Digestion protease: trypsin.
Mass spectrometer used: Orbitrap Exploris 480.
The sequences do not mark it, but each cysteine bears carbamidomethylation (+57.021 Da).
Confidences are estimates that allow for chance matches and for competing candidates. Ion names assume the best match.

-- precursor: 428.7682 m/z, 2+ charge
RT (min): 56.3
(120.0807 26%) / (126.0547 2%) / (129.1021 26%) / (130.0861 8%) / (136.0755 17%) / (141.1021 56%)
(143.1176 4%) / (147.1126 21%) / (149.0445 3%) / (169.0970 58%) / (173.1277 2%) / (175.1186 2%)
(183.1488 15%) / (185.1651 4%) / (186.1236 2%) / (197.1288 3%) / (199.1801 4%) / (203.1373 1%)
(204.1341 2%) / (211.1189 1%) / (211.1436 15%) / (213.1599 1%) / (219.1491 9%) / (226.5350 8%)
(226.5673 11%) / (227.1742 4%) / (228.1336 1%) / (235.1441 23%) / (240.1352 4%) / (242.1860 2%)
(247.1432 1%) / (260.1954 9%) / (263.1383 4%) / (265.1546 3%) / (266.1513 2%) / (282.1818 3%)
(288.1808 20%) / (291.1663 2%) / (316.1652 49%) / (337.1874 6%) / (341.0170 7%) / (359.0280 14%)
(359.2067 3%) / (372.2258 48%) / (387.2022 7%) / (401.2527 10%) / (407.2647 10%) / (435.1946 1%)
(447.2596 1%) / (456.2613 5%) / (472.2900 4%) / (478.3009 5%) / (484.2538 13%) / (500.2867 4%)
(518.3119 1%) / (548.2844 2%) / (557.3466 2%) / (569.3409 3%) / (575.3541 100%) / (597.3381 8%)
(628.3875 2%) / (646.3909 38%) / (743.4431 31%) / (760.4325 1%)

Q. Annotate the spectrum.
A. 120.0807 immonium F; 129.1021 y1-18; 130.0861 y1-17; 141.1021 int PA-28; 147.1126 y1; 169.0970 int PA; 183.1488 a2; 211.1436 b2; 240.1352 int APA; 242.1860 y2-18; 260.1954 y2; 266.1513 int PAP; 282.1818 b3; 288.1808 y5^2; 316.1652 int PAF; 337.1874 int PAPA; 372.2258 y7^2; 387.2022 int APAF; 407.2647 y3; 478.3009 y4; 484.2538 int PAPAF; 569.3409 a6; 575.3541 y5; 597.3381 b6; 646.3909 y6; 743.4431 y7

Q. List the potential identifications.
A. LPAPAFIK
Probability: 0.99

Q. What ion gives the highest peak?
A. m/z 575.3541 is assigned as y5, that is, the last 5 residues (PAFIK), charge 1+.

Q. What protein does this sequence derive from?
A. PAS domain S-box (Ferpe_1899, H9UEK5), residues 14 to 21.

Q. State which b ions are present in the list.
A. b2, b3 and b6.